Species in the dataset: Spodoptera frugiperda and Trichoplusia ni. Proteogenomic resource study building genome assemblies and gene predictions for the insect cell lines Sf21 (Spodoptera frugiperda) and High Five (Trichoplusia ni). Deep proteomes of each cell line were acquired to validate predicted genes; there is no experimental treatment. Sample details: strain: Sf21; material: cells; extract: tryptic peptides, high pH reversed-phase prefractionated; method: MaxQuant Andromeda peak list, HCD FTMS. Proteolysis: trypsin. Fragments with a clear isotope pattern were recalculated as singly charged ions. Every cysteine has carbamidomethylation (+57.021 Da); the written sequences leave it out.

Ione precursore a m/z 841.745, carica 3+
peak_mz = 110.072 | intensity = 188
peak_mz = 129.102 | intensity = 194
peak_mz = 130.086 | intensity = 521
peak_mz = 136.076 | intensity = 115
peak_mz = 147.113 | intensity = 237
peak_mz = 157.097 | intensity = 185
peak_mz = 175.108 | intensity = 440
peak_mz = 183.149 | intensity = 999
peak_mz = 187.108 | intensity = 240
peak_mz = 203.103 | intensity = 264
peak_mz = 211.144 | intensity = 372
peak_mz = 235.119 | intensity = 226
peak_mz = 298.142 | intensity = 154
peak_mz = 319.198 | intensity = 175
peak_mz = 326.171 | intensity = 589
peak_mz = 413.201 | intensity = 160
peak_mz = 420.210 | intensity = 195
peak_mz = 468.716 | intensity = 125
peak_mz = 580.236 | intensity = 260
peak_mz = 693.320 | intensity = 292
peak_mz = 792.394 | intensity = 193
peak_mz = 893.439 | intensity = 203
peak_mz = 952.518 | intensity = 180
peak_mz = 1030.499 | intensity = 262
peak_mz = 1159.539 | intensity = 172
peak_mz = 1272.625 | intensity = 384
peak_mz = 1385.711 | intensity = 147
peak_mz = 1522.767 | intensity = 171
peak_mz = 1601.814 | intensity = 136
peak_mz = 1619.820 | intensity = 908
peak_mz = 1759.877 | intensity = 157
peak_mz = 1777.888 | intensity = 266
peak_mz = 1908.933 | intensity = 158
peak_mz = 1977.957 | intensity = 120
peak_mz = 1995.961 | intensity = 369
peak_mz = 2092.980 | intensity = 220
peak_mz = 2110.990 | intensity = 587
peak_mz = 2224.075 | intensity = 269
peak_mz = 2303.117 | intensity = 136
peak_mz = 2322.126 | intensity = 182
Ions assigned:
m/z 147.113: y1
m/z 420.210: y4
m/z 580.236: y5
m/z 693.320: y6
m/z 792.394: y7
m/z 893.439: y8
m/z 1030.499: y9
m/z 1159.539: y10
m/z 1272.625: y11
m/z 1385.711: y12
m/z 1522.767: y13
m/z 1619.820: y14
m/z 1777.888: y16
m/z 1908.933: y17
m/z 1995.961: y18
m/z 2110.990: y19
m/z 2224.075: y20
m/z 203.103: b2
m/z 129.102: y1-H2O
m/z 130.086: y1-NH3
m/z 1601.814: y14-H2O
m/z 1759.877: y16-H2O
m/z 1977.957: y18-H2O
m/z 2092.980: y19-H2O
m/z 2303.117: y21-H2O
m/z 175.108: a2
m/z 183.149: internal PL-CO
m/z 211.144: internal PL
m/z 235.119: internal PH
m/z 326.171: internal PLD
m/z 413.201: internal PLDS
m/z 110.072: imm H
Assignment: TTPLDSMGTPHILEHTVLCGSEK, confident
Modifications: only the fixed ones
Formula: C107H175N29O37S2
Theoretical neutral mass: 2522.2145 Da
Neutral mass: 2522.213 Da
Residues whose order the peaks leave open: G8-T9, G20-E22